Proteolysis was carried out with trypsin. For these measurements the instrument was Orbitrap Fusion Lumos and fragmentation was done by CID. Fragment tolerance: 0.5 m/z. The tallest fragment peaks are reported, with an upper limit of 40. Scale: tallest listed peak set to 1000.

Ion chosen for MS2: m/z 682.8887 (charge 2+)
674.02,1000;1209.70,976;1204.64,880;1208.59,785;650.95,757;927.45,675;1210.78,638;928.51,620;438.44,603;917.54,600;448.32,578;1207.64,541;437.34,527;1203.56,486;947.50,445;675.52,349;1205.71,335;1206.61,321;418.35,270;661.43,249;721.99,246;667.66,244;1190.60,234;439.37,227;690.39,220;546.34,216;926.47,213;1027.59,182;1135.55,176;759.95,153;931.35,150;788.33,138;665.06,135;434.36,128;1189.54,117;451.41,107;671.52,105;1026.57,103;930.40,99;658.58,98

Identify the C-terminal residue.
Arginine, symbol R.

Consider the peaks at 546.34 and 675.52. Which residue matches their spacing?
Gap of 129.18 observed, consistent with residue mass 129.04 for glutamate (E).

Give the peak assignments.
418.35 = b1; 448.32 = y4; 546.34 = b2; 674.02 = p-H2O++; 675.52 = b3; 690.39 = y6; 917.54 = b5; 930.40 = y8-NH3; 947.50 = y8; 1190.60 = b8

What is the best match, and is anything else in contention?
[+304.2071]-LQELESVSR (prob. 99%)

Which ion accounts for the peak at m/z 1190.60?
What appears at m/z 1190.60 is b8, namely the first 8 residues (LQELESVS), charge 1+.

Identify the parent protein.
Antiviral innate immune response receptor RIG-I (RIGI, O95786), residues 594 to 602.